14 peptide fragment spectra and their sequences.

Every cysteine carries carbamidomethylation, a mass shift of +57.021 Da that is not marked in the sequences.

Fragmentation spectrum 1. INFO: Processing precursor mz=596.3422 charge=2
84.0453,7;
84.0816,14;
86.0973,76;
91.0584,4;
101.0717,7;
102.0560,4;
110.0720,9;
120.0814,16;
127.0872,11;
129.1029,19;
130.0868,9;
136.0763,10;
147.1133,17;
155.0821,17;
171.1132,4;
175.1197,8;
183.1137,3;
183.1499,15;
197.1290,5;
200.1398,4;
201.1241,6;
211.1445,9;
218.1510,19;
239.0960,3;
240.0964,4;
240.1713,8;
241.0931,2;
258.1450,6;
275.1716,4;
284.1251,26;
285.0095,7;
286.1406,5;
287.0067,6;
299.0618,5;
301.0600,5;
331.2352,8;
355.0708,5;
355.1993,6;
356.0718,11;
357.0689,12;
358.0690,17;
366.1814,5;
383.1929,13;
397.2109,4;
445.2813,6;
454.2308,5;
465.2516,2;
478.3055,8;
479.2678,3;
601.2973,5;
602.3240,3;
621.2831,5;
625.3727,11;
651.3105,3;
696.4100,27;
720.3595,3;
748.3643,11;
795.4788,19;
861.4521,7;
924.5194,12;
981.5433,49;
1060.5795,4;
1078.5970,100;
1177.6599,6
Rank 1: LPGEVAFFIAK
Reliability: 0.99
Next best: none found
Modified residues: none | Precursor error: -0.1 ppm
Interpreted peaks:
immonium E-H2O	84.0453
immonium K-NH3	84.0816
immonium L/I	86.0973
immonium E	102.0560
immonium F	120.0814
internal PG-CO	127.0872
y1-H2O	129.1029
y1-NH3	130.0868
y1	147.1133
internal PG	155.0821
internal VA	171.1132
a2	183.1499
y2-H2O	200.1398
y2-NH3	201.1241
b2	211.1445
y2	218.1510
a3	240.1713
internal PGE	284.1251
internal GEV	286.1406
y3	331.2352
internal AFF	366.1814
internal PGEV	383.1929
b4	397.2109
internal PGEVA	454.2308
internal VAFF	465.2516
y4	478.3055
internal AFFI	479.2678
internal PGEVAF	601.2973
y5	625.3727
y6	696.4100
y7	795.4788
b8	861.4521
y8	924.5194
y9	981.5433
y10-H2O	1060.5795
y10	1078.5970

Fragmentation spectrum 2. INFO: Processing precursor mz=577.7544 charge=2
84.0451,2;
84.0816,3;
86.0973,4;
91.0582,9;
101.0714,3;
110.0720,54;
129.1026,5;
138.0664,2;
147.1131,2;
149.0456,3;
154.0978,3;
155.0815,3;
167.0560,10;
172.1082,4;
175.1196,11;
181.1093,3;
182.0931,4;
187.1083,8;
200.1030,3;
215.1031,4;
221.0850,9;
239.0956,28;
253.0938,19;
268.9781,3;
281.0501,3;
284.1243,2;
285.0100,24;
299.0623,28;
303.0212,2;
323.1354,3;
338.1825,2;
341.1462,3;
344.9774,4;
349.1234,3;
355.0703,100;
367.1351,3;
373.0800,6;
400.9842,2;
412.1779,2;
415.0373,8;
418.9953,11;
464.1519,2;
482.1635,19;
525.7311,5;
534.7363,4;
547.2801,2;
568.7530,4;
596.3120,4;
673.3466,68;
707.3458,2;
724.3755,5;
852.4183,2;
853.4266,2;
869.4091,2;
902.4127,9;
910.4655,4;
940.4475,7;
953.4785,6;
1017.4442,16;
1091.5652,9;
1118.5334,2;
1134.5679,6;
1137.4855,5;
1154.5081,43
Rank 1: HDNDPGCAIR
Reliability: 0.99
Next best: none found
Modified residues: only the fixed ones | Precursor error: +0.7 ppm | Protein: Small ribosomal subunit biogenesis GTPase RsgA (rsgA, A0AB37VKR5) | Residues: 315-324
Interpreted peaks:
immonium L/I	86.0973
immonium H	110.0720
y1	175.1196
b2	253.0938
b3-H2O	349.1234
b3	367.1351
b4-H2O	464.1519
b4	482.1635
parent-H2O^2	568.7530
y6	673.3466
y8	902.4127
y9	1017.4442
parent	1154.5081

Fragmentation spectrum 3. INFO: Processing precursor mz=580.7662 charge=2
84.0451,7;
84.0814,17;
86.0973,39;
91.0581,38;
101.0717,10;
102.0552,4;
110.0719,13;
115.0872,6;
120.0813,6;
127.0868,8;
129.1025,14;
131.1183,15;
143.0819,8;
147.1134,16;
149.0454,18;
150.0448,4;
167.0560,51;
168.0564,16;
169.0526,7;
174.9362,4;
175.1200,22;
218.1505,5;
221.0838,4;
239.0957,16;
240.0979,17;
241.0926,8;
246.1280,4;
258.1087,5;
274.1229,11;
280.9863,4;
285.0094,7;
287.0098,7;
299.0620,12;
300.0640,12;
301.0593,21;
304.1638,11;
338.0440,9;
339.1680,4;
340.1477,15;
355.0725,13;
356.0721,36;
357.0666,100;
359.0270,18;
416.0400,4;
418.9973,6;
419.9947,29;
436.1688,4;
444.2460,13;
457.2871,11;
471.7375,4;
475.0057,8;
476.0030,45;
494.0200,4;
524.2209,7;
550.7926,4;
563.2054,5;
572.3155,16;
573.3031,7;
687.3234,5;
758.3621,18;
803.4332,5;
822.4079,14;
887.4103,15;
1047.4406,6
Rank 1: LCEANEPEAK
Reliability: 0.99
Next best: none found
Modified residues: only the fixed ones | Precursor error: -0.1 ppm | Protein: Uncharacterized protein YebO (HWQ14_14085, A0A7H8UFR0) | Residues: 63-72
Interpreted peaks:
immonium E-H2O	84.0451
immonium K-NH3	84.0814
immonium L/I	86.0973
immonium E	102.0552
y1-H2O	129.1025
y1	147.1134
y2	218.1505
a2	246.1280
b2	274.1229
y4	444.2460
y9^2	524.2209
y6	687.3234
y7	758.3621
y8	887.4103
y9	1047.4406

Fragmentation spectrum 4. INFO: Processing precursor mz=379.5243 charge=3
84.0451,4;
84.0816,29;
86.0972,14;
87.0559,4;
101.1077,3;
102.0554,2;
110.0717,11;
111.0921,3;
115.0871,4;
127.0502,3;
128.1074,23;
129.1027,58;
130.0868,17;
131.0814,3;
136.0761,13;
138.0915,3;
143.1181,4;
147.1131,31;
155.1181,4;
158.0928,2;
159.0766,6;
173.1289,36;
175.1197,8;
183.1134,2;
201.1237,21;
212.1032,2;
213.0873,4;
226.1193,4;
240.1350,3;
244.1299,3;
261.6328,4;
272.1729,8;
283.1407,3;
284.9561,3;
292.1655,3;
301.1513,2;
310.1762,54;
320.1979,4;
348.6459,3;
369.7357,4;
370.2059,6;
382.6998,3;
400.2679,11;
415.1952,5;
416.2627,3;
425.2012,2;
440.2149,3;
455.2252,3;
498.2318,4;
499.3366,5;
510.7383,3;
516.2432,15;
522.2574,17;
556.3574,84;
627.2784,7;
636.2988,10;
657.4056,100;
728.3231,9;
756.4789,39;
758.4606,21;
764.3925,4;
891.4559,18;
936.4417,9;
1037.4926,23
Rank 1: VTGDKNPDYK
Reliability: 0.99
Next best: none found
Modified residues: none | Precursor error: +0.1 ppm
Interpreted peaks:
immonium K-NH3	84.0816
immonium N	87.0559
immonium K	101.1077
y1-H2O	129.1027
y1-NH3	130.0868
immonium Y	136.0761
y1	147.1131
a2	173.1289
b2-H2O	183.1134
b2	201.1237
b3-H2O	240.1350
y4^2	261.6328
y2-H2O	292.1655
internal GDK	301.1513
y2	310.1762
y6^2	382.6998
internal GDKN	415.1952
y3	425.2012
y7^2	440.2149
internal DKNP	455.2252
y9-NH3^2	510.7383
y4	522.2574
y5	636.2988
y6	764.3925
y8	936.4417
y9	1037.4926

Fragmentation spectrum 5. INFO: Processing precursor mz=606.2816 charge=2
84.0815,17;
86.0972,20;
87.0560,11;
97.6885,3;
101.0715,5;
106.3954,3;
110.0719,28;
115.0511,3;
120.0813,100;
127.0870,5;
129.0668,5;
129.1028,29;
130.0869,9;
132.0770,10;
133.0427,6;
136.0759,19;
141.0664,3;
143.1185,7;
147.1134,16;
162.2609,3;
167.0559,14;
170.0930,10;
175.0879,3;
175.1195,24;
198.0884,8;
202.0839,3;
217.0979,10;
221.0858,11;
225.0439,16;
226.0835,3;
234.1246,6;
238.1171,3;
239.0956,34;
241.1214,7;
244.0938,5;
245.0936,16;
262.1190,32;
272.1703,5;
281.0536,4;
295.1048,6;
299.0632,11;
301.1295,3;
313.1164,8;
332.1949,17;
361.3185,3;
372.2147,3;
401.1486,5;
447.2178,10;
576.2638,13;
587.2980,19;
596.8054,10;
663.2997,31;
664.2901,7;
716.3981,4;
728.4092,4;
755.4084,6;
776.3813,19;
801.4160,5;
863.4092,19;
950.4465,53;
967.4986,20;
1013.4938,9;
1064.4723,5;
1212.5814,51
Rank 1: FNSSLSEDGQK
Reliability: 0.99
Next best: none found
Modified residues: none | Precursor error: +1.7 ppm
Interpreted peaks:
immonium K-NH3	84.0815
immonium L/I	86.0972
immonium N	87.0560
immonium Q	101.0715
immonium F	120.0813
y1-H2O	129.1028
y1-NH3	130.0869
y1	147.1134
internal NS	202.0839
a2	234.1246
b2-NH3	245.0936
b2	262.1190
y3	332.1949
y4	447.2178
y5	576.2638
y6	663.2997
y7	776.3813
y8	863.4092
y9	950.4465

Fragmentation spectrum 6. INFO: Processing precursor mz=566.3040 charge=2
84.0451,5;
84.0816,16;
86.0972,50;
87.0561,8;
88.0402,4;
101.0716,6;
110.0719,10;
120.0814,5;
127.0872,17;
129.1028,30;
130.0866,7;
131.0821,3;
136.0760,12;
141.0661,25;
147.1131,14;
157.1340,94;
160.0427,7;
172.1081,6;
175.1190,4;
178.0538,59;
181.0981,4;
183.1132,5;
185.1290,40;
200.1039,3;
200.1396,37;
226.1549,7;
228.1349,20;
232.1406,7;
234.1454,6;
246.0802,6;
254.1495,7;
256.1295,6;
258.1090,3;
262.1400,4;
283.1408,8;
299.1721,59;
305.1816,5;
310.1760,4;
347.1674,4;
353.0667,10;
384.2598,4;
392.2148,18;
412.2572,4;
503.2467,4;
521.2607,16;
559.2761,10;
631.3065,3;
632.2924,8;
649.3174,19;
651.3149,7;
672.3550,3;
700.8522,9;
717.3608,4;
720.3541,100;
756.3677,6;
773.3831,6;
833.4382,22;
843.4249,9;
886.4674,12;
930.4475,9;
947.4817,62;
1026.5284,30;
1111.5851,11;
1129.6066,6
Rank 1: AINIAQESASK
Reliability: 0.99
Next best: none found
Modified residues: none | Precursor error: +0.3 ppm | Protein: mannose-1-phosphate guanylyltransferase (HWQ14_12995, A0A7H8UFG3) | Residues: 125-135
Interpreted peaks:
immonium E-H2O	84.0451
immonium K-NH3	84.0816
immonium L/I	86.0972
immonium N	87.0561
immonium Q	101.0716
y1-H2O	129.1028
y1-NH3	130.0866
y1	147.1131
a2	157.1340
internal AQ-CO	172.1081
b2	185.1290
internal AQ	200.1039
internal IN-CO	200.1396
internal IN	228.1349
y2	234.1454
internal QE	258.1090
b3	299.1721
y3	305.1816
a4	384.2598
y4	392.2148
b4	412.2572
y5-H2O	503.2467
y5	521.2607
y6-H2O	631.3065
y6-NH3	632.2924
y6	649.3174
y7	720.3541
y8	833.4382
y9-NH3	930.4475
y9	947.4817

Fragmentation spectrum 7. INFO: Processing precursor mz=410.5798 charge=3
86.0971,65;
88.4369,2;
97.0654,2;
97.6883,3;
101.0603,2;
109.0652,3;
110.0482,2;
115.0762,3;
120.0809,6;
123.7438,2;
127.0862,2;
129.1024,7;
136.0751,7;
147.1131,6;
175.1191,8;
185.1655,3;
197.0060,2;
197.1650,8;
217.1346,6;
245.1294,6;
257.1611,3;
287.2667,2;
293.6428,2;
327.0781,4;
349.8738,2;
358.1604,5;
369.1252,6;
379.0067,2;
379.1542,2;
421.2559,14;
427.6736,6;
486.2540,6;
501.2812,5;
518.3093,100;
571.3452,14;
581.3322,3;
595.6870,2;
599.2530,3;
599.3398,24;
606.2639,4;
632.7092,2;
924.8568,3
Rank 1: KIDELLPFVR
Reliability: 0.99
Next best: none found
Modified residues: none | Precursor error: -0.3 ppm
Interpreted peaks:
immonium L/I	86.0971
immonium F	120.0809
y1	175.1191
internal PF-CO	217.1346
internal PF	245.1294
y2-NH3	257.1611
internal IDE	358.1604
y3	421.2559
b4	486.2540
y4-NH3	501.2812
y4	518.3093
a5	571.3452
b5-H2O	581.3322
b5	599.3398

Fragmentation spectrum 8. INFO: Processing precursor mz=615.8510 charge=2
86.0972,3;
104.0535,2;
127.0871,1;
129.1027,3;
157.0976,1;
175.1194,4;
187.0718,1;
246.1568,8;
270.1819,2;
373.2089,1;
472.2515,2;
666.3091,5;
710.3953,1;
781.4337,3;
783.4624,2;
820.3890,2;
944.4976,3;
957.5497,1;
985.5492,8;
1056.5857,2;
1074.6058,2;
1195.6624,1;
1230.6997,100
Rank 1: GVLYAVRPEAR
Reliability: 0.99
Next best: none found
Modified residues: none | Precursor error: -0.5 ppm | Protein: Transcription termination/antitermination protein NusA (nusA, A0A144G781) | Residues: 186-196
Interpreted peaks:
immonium L/I	86.0972
a2	129.1027
b2	157.0976
y1	175.1194
y2	246.1568
b3	270.1819
y4	472.2515
y6-NH3	710.3953
y7-NH3	781.4337
y8-NH3	944.4976
a9	957.5497
b9	985.5492
b10	1056.5857
y9	1074.6058
parent	1230.6997

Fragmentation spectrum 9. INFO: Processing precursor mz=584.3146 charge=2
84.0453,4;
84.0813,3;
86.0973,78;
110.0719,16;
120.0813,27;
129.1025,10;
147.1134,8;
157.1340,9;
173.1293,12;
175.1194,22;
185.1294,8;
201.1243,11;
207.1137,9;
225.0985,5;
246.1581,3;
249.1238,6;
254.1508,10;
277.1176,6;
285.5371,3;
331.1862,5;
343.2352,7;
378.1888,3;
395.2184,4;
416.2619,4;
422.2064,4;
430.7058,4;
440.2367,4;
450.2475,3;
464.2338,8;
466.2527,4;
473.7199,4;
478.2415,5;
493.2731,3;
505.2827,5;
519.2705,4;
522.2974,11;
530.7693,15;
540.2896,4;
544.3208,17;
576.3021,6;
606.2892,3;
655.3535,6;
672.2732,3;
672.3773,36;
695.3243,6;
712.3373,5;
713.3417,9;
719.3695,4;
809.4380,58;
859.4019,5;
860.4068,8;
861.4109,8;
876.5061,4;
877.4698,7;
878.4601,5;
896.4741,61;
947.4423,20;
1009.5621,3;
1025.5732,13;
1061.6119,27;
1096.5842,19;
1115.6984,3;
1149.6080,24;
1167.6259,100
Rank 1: ASLSHQQQLR
Reliability: 0.99
Next best: none found
Modified residues: none | Precursor error: -0.8 ppm
Interpreted peaks:
immonium Q-NH3	84.0453
immonium L/I	86.0973
immonium H	110.0719
internal SL-CO	173.1293
y1	175.1194
internal SL	201.1243
internal SH	225.0985
b3-H2O	254.1508
y3	416.2619
b5-H2O	478.2415
y8^2	505.2827
y9-NH3^2	540.2896
y4	544.3208
y5-NH3	655.3535
y5	672.3773
y6	809.4380
y7-H2O	878.4601
y7	896.4741
y8	1009.5621
y9	1096.5842
parent	1167.6259

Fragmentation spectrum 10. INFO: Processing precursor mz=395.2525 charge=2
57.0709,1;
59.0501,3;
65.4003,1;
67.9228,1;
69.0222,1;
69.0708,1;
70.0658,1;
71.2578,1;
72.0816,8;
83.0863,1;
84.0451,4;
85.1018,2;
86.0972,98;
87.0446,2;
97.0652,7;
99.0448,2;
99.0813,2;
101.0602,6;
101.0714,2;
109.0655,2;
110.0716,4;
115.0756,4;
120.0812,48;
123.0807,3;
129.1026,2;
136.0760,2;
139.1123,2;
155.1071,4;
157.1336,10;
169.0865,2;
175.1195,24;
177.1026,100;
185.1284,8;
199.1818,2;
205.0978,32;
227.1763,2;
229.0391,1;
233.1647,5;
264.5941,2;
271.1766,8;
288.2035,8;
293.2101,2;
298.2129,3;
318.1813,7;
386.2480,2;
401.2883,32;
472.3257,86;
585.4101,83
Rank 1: GFLALLR
Reliability: 0.98
Next best: none found
Modified residues: none | Precursor error: -0.5 ppm | Protein: Zinc transport protein ZntB (zntB, A0A427KF40) | Residues: 185-191
Interpreted peaks:
immonium L/I	86.0972
immonium F	120.0812
internal LA-CO	157.1336
y1	175.1195
a2	177.1026
internal LA	185.1284
internal LL-CO	199.1818
b2	205.0978
internal LL	227.1763
y2-NH3	271.1766
y2	288.2035
y5^2	293.2101
internal LAL	298.2129
b3	318.1813
parent-H2O^2	386.2480
y3	401.2883
y4	472.3257
y5	585.4101

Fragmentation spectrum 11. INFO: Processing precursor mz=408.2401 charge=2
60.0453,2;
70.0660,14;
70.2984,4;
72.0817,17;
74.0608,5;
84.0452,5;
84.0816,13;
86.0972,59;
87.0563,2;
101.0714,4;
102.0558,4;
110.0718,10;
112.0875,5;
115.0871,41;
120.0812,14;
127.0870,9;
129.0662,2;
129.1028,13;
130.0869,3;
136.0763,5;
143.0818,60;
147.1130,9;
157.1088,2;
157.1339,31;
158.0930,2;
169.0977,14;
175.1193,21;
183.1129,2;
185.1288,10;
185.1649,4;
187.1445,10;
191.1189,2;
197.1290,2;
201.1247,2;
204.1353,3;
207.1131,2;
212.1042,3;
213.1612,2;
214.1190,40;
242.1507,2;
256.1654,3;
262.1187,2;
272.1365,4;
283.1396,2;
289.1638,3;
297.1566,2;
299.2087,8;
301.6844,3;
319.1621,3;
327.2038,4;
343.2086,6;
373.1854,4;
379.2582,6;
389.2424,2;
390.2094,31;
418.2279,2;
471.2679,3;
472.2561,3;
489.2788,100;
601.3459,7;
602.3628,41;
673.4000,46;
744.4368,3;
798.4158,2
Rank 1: AAAIVTNR
Reliability: 0.99
Next best: none found
Modified residues: none | Precursor error: -0.6 ppm
Interpreted peaks:
immonium V	72.0817
immonium T	74.0608
immonium L/I	86.0972
immonium N	87.0563
immonium R-NH3	112.0875
a2	115.0871
b2	143.0818
y1-H2O	157.1088
internal AI-CO	157.1339
y1-NH3	158.0930
y1	175.1193
internal VT-H2O	183.1129
internal AI	185.1288
internal IV-CO	185.1649
internal VT	201.1247
internal IV	213.1612
b3	214.1190
internal AAI	256.1654
y2-NH3	272.1365
y2	289.1638
a4	299.2087
y5^2	301.6844
b4	327.2038
y3-NH3	373.1854
y3	390.2094
y4-H2O	471.2679
y4-NH3	472.2561
y4	489.2788
y5	602.3628
y6	673.4000
y7	744.4368

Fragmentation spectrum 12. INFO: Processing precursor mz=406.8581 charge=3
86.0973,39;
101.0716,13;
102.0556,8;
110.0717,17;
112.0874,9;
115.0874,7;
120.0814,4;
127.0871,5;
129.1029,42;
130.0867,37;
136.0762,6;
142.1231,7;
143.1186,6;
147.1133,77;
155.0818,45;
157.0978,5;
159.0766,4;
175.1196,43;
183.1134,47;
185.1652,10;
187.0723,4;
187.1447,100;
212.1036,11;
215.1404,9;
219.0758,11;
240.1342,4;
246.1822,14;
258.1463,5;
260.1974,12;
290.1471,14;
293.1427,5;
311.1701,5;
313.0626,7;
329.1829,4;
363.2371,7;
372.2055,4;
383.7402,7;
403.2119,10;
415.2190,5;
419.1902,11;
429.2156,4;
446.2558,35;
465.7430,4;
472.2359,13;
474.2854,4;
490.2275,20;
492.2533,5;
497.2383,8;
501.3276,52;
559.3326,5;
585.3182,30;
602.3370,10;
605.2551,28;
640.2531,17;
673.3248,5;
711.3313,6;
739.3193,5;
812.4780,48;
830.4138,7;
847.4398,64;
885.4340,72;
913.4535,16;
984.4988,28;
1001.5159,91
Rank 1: EKEGAVDAEDR
Reliability: 0.90
Next best: none found
Modified residues: none | Precursor error: +0.1 ppm
Interpreted peaks:
a1	102.0556
immonium R-NH3	112.0874
y1	175.1196
b2-H2O	240.1342
b2	258.1463
y2	290.1471
y3	419.1902
y4	490.2275
b5-H2O	497.2383
y5	605.2551
b7-H2O	711.3313

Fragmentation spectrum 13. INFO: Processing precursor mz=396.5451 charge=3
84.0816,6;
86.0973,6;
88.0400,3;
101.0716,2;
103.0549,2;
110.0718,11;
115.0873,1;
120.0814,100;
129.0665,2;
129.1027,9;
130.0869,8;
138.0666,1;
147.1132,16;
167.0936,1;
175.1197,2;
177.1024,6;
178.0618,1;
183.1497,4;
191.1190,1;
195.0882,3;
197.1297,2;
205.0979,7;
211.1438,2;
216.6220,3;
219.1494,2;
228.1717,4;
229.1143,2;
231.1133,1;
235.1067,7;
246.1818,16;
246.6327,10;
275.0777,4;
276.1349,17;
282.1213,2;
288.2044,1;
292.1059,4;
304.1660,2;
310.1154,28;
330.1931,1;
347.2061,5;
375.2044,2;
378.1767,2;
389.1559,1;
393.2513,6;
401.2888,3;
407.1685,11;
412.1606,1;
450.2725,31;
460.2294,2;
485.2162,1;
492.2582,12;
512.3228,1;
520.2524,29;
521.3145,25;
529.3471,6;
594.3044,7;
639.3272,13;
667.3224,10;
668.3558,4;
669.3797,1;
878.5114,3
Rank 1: DGHPLFAGFVK
Reliability: 0.99
Next best: none found
Modified residues: none | Precursor error: -0.0 ppm
Interpreted peaks:
immonium K-NH3	84.0816
immonium L/I	86.0973
a1	88.0400
internal AG-CO	101.0716
immonium H	110.0718
immonium F	120.0814
internal AG	129.0665
y1-H2O	129.1027
y1-NH3	130.0869
y1	147.1132
internal GH-CO	167.0936
internal GF-CO	177.1024
internal PL-CO	183.1497
internal GH	195.0882
y3^2	197.1297
internal GF	205.0979
internal PL	211.1438
y2-H2O	228.1717
y2	246.1818
internal FAG	276.1349
a3	282.1213
b3-H2O	292.1059
internal GFV	304.1660
b3	310.1154
internal AGFV	375.2044
b4-H2O	389.1559
y3	393.2513
b4	407.1685
y4	450.2725
a5	492.2582
b5	520.2524
y5	521.3145
a6	639.3272
b6	667.3224
y8	878.5114

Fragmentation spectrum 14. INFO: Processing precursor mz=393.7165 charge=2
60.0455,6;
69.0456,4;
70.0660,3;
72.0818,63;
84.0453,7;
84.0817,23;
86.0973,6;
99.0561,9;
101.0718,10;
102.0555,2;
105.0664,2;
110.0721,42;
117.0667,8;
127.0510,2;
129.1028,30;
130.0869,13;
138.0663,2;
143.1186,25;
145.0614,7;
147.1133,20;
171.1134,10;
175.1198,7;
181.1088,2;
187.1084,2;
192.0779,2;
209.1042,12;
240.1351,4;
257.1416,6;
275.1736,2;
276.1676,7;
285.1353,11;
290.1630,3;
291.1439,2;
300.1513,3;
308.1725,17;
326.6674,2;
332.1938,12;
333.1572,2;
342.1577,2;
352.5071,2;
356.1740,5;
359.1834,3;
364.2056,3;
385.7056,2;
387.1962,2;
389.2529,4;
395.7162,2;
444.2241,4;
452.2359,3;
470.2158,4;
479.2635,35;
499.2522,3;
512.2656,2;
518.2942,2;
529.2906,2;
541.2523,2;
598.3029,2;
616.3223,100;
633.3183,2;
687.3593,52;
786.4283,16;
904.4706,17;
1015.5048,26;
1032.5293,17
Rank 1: VAHFGQK
Reliability: 0.99
Next best: none found
Modified residues: none | Precursor error: +0.0 ppm
Interpreted peaks:
immonium V	72.0818
immonium Q-NH3	84.0453
immonium K-NH3	84.0817
immonium Q	101.0718
immonium H	110.0721
y1-H2O	129.1028
y1-NH3	130.0869
a2	143.1186
y1	147.1133
b2	171.1134
internal AH-CO	181.1088
internal AH	209.1042
y4^2	240.1351
internal HF-CO	257.1416
y2	275.1736
internal HF	285.1353
b3-H2O	290.1630
y5-NH3^2	300.1513
b3	308.1725
y3	332.1938
internal FGQ	333.1572
internal HFG	342.1577
internal AHF	356.1740
internal HFGQ	470.2158
y4	479.2635
b5	512.2656
y5	616.3223
y6	687.3593
parent	786.4283

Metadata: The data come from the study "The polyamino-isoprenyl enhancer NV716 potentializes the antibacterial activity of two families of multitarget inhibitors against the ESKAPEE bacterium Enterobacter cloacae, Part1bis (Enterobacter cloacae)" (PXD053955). The sample derives from Enterobacter cloacae. Proteolysis: trypsin. The data come from Q Exactive Plus. Charge deconvolution was applied to those fragments whose charge was readable.